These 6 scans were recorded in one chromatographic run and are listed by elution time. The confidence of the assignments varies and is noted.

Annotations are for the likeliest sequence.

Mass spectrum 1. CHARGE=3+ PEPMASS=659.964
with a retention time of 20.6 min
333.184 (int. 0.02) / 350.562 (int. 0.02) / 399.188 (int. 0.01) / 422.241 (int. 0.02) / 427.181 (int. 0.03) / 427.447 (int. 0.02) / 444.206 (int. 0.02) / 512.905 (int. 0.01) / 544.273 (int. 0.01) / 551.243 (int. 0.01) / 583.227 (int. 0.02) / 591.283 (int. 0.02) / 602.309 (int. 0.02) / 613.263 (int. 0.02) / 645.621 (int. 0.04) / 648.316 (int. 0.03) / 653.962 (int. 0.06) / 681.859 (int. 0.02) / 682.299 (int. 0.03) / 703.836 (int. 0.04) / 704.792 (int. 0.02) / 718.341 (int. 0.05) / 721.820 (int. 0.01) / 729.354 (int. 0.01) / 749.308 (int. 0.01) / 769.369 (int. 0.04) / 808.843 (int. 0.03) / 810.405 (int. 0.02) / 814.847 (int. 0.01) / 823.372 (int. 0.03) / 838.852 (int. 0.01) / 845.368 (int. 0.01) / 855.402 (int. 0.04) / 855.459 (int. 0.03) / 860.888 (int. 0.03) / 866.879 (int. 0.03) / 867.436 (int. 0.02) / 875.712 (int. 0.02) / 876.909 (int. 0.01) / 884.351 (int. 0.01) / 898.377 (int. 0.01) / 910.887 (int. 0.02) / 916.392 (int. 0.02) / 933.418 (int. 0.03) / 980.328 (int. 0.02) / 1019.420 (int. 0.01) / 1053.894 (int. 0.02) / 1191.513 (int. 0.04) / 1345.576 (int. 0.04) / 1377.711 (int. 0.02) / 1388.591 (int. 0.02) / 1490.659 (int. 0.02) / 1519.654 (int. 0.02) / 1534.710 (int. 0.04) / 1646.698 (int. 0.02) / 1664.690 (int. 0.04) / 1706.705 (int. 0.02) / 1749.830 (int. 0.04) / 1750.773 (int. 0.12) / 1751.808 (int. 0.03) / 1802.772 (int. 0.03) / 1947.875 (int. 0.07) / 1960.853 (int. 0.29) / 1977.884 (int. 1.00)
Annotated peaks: none
Rank 1: no peptide assigned

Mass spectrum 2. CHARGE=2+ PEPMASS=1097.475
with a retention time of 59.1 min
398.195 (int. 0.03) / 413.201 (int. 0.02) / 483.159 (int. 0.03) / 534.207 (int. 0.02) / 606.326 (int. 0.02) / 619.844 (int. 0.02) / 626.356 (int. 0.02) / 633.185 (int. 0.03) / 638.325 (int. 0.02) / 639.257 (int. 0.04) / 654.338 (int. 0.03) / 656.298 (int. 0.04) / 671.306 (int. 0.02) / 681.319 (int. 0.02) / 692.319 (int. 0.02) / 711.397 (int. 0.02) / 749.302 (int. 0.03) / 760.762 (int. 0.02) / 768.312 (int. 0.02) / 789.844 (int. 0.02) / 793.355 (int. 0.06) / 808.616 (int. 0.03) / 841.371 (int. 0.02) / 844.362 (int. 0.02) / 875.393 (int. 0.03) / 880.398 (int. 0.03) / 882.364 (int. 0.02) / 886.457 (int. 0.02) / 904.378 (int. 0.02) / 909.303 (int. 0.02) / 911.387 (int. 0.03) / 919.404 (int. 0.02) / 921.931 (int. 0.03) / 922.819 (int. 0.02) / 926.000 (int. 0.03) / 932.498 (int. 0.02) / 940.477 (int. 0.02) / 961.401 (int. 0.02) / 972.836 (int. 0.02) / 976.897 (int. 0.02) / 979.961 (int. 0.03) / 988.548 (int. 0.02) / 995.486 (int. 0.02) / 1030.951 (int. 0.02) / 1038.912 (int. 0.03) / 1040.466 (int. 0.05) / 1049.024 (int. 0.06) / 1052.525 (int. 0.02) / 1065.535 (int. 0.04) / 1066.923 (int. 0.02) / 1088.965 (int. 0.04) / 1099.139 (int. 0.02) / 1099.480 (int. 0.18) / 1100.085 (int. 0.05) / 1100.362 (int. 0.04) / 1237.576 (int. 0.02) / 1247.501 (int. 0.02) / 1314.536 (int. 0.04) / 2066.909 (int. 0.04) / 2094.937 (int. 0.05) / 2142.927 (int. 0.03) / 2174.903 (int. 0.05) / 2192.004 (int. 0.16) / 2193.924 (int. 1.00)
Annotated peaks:
681.319  y5
1314.536  y11
639.257  b6
880.398  b8 +QL
793.355  y6-17
749.302  b7-18
919.404  b9-18
1088.965  precursor-17^2
2193.924  precursor
Rank 1: STFTDSQLGNADM(ox)EM(diox)TLER
Confidence: long shot, 35%

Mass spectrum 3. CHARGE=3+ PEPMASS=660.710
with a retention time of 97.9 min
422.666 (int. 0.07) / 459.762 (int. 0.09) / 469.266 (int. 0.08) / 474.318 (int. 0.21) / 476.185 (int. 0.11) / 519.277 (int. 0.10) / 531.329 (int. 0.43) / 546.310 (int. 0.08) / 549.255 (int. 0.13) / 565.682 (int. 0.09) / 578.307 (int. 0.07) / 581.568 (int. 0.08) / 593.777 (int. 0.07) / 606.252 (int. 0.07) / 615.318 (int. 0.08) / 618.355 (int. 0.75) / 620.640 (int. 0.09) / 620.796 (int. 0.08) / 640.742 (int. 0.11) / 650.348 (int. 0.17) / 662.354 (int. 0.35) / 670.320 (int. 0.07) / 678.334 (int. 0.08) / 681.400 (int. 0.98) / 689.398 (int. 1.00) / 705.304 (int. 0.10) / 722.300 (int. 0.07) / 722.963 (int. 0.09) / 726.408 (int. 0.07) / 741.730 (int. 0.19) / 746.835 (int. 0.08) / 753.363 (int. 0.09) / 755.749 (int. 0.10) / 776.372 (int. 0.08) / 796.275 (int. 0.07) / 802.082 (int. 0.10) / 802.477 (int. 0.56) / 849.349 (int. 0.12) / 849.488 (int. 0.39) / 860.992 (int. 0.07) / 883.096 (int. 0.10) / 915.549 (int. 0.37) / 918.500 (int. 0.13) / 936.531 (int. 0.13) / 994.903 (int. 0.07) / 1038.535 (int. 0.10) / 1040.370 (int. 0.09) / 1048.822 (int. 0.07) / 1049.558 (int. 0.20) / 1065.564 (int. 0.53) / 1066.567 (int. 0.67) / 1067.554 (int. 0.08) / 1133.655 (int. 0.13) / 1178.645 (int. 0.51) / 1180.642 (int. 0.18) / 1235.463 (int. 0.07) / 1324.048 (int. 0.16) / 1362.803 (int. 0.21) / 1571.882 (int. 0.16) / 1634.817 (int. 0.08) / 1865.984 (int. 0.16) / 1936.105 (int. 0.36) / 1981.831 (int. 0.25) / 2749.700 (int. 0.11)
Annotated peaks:
531.329  y5
618.355  y6 +S
689.398  y7 +A
802.477  y8 +L
915.549  y9 +L
681.400  b7
849.488  b9 +PA
936.531  b10 +S
1065.564  b11 +E
1178.645  b12 +L
918.500  b10-18
459.762  b10-18^2
1066.567  b11 M+1
Rank 1: SGLRAPVPASELLASGVLSR
Confidence: very likely, 90%

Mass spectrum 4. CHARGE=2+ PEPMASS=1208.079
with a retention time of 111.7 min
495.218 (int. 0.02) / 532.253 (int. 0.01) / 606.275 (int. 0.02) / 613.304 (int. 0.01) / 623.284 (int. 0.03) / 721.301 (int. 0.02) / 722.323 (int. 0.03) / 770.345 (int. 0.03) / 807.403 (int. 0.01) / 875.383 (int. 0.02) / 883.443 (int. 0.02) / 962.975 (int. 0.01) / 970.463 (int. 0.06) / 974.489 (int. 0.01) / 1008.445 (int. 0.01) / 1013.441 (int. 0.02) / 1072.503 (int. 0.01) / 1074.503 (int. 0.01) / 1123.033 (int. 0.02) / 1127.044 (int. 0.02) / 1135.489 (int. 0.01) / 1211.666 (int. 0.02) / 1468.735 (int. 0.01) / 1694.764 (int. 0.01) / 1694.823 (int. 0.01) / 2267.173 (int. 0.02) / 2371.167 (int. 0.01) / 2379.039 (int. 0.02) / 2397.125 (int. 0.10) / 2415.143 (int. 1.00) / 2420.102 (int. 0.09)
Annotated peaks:
495.218  y4
623.284  y5 +Q
770.345  y6 +F
883.443  y7 +L
970.463  y8 +S
1468.735  y13
1694.823  y15 +PE
1072.503  y19^2
1123.033  y20^2 +T
606.275  b6
721.301  b7 +D
2415.143  precursor
Rank 1: AVTGYNDPETGNIISLFQAM(diox)NK
Confidence: toss-up, 40%

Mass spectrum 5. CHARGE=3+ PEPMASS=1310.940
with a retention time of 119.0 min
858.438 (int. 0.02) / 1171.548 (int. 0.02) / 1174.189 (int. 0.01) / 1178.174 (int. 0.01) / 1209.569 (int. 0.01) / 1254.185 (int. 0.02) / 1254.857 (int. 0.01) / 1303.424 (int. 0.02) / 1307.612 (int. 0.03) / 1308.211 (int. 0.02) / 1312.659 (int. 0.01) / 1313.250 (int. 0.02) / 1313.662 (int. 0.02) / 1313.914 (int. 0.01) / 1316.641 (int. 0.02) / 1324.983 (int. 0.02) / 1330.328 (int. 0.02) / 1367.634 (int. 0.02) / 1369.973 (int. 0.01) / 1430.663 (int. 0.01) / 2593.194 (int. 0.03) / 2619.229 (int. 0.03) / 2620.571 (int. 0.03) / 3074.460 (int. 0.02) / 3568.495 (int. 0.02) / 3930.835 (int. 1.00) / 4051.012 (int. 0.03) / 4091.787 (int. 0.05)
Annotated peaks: none
Rank 1: no peptide assigned

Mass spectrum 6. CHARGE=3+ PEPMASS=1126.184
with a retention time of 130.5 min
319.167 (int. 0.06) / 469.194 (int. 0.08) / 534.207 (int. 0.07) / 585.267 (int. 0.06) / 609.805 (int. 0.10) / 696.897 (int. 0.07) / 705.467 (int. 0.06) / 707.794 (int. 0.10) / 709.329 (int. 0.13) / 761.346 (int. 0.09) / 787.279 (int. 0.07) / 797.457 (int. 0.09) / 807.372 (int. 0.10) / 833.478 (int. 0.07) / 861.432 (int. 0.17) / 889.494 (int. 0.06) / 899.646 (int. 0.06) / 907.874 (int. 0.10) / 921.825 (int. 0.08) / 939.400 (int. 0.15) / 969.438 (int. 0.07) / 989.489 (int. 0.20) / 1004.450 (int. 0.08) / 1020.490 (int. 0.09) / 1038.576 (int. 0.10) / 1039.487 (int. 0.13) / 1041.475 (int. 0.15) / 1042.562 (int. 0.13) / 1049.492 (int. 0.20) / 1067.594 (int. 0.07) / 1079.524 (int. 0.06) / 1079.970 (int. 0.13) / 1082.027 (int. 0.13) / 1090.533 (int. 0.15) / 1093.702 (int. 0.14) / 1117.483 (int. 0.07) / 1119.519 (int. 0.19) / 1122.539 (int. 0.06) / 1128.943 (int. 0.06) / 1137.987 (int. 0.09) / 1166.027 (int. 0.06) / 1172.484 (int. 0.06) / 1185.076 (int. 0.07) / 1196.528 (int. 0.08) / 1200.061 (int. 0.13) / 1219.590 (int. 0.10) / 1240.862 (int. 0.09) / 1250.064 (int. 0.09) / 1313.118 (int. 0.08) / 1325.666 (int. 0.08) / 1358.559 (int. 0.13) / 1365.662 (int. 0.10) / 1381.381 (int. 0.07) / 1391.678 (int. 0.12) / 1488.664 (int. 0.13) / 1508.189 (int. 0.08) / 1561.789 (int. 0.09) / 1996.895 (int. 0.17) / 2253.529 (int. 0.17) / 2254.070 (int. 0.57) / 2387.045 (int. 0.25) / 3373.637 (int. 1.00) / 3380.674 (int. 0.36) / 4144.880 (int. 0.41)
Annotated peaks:
861.432  y8
989.489  y10 +GA
1090.533  y11 +T
609.805  y12^2 +Q
1049.492  b9
1219.590  b11 +GL
1508.189  y29-18^2
Rank 1: LETTWM(ox)TAVGLSEM(ox)AAEAAYQTGADQASITAR
Confidence: long shot, 30%
Not ruled out: LETTW(ox)MTAVGLSEM(ox)AAEAAYQTGADQASITAR - long shot, 10%
Same sequence; the site is what is uncertain.

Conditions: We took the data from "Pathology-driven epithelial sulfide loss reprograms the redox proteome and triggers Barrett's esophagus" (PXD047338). Sample origin: Homo sapiens. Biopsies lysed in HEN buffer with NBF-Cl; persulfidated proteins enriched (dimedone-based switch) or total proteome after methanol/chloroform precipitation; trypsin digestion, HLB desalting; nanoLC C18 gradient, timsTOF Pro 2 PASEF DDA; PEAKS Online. The sample: material: esophageal biopsy. Protease used: trypsin. Data acquired on timsTOF Pro 2.